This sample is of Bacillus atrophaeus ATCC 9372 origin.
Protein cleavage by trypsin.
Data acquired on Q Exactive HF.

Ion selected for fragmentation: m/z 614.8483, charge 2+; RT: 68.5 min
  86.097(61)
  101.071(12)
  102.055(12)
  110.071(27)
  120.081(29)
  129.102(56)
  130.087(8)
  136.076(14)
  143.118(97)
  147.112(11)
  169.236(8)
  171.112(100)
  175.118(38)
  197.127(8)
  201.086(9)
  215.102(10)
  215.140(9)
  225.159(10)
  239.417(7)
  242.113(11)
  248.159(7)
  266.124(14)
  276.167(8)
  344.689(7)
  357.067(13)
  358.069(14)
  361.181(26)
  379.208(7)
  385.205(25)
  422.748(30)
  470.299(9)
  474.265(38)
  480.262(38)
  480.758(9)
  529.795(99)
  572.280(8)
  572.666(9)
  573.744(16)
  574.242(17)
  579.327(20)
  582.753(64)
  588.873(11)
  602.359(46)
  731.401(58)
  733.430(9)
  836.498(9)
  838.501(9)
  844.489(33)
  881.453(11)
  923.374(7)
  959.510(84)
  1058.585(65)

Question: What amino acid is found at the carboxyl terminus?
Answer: R = arginine.

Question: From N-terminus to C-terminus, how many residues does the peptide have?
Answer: A total of 11 residues.

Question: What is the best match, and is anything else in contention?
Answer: AVVDLEKLGER 99%

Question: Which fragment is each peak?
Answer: 86.097 immonium L/I; 102.055 immonium E; 143.118 a2; 171.112 b2; 175.118 y1; 215.102 int VD; 361.181 y3; 385.205 b4; 422.748 y7++; 474.265 y4; 480.262 y8++; 529.795 y9++; 579.327 y10++; 602.359 y5; 731.401 y6; 844.489 y7; 959.510 y8; 1058.585 y9

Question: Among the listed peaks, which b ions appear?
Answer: b2 and b4.

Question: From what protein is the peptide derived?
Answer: Ribonuclease PH (rph, A0ABM5LZJ4), residues 100 to 110.

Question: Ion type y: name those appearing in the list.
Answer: y1, y3, y4, y5, y6, y7, y8, y9 and y10.

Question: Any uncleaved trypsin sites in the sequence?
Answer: 1 in total, after K7.